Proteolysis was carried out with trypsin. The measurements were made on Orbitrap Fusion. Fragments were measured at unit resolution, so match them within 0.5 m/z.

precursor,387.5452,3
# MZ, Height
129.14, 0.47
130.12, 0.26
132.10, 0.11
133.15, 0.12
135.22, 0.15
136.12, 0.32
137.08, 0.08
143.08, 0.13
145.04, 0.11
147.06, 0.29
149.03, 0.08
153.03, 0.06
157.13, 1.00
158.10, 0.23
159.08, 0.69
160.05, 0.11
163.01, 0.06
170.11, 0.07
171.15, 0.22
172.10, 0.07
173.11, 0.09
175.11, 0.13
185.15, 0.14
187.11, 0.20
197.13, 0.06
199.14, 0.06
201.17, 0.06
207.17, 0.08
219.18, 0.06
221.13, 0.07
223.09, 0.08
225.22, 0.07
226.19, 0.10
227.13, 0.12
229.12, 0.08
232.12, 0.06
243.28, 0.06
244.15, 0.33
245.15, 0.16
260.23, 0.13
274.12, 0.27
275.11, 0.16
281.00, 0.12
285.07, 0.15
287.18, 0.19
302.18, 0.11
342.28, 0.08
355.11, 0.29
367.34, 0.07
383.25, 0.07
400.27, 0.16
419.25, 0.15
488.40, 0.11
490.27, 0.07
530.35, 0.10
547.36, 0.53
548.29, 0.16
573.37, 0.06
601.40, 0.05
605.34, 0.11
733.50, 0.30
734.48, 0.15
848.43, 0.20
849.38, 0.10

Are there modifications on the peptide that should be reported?
No modification to report.

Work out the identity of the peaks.
147.06 = y1, 244.15 = y2, 400.27 = y3, 547.36 = y4, 733.50 = y5, 367.34 = y5^2+, 848.43 = y6, 185.15 = b2, 129.14 = y1-H2O, 226.19 = y2-H2O, 227.13 = y2-NH3, 383.25 = y3-NH3, 530.35 = y4-NH3, 157.13 = a2, 159.08 = Imm-W, 548.29 = y4 13C, 734.48 = y5 13C, 849.38 = y6 13C

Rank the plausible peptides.
1. AIGADWFRPK (99%)

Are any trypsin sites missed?
None present.

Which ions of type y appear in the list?
y1, y2, y3, y4, y5 and y6.

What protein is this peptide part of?
Steroid C26-monooxygenase (MSMEG_1429, A0QSC5), residues 111 to 120 (not unique: other genes encoding it, 1).

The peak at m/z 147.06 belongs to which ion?
m/z 147.06 is assigned as y1, that is, the last residue (K), charge 1+.